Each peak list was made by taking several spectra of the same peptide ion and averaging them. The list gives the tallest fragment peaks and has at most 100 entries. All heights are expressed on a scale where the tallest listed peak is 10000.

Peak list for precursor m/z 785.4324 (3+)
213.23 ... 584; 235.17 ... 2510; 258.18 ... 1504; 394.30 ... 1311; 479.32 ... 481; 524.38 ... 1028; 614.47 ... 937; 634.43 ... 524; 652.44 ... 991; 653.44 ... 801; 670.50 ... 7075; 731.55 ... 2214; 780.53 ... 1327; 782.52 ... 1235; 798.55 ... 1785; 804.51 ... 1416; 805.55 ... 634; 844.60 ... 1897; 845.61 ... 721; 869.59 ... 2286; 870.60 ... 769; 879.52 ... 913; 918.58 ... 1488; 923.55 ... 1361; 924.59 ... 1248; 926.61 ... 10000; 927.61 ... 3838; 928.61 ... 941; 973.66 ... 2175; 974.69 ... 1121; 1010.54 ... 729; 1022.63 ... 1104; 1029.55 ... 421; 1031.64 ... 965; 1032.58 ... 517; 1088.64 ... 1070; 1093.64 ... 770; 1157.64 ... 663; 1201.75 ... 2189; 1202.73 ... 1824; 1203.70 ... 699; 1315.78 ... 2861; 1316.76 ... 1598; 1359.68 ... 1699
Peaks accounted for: 258.18 is y2-NH3+ | 614.47 is b6-H2O+ | 652.44 is y6-H2O+ | 670.50 is y6+ | 731.55 is b7+ | 780.53 is y7-H2O+ | 798.55 is y7+ | 844.60 is b8+ | 845.61 is b8+ M+1 | 869.59 is y8+ | 870.60 is y8+ M+1 | 926.61 is y9+ | 927.61 is y9+ M+1 | 973.66 is b9+ | 974.69 is b9+ M+1 | 1022.63 is y10-NH3+ | 1031.64 is b20-H2O++ | 1201.75 is b11+ | 1202.73 is b11+ M+1 | 1315.78 is b12+ | 1316.76 is b12+ M+1
Call: IGVQPHVIELDNLGAQGPQLQK - 99%
Mods: none; Molecular formula: C104H172N30O32; Monoisotopic mass: 2353.2754 Da; Bond coverage: 9 of 21; Order not shown by the fragments: I1-V7, L10-D11, G17-K22

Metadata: The analysed material came from Zea mays. Fragmentation | HCD. Low-resolution MS/MS; allow 0.5 m/z on fragment masses.